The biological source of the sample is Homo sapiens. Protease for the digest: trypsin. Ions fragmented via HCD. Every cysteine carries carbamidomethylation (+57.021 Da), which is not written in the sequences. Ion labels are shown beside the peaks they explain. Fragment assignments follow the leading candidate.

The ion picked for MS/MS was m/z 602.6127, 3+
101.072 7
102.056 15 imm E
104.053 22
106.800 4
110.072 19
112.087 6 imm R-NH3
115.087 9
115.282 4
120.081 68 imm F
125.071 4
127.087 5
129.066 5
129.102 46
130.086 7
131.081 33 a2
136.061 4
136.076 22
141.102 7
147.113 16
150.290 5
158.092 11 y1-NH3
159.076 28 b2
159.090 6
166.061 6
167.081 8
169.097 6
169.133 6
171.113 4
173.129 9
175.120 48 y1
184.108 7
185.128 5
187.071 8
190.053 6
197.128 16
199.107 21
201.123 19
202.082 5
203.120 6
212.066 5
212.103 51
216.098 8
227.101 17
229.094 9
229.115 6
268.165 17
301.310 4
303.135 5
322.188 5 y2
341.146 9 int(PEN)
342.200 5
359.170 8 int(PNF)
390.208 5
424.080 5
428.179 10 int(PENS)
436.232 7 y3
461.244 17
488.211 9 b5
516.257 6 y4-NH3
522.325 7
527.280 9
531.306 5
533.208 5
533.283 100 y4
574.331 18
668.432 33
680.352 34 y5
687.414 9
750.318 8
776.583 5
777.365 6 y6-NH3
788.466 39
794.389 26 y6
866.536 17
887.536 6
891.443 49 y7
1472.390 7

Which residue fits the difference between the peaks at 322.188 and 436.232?
The gap comes to 114.044. The residue that fits is asparagine (N), residue mass 114.043.

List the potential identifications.
SANNTPENSPNFPNFR
Confidence: 99%

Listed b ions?
b2 and b5.

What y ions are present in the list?
y1, y2, y3, y4, y5, y6 and y7.

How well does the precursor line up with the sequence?
m/z (calc) = 602.6116; error = +1.9 ppm.

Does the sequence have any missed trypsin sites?
None were missed.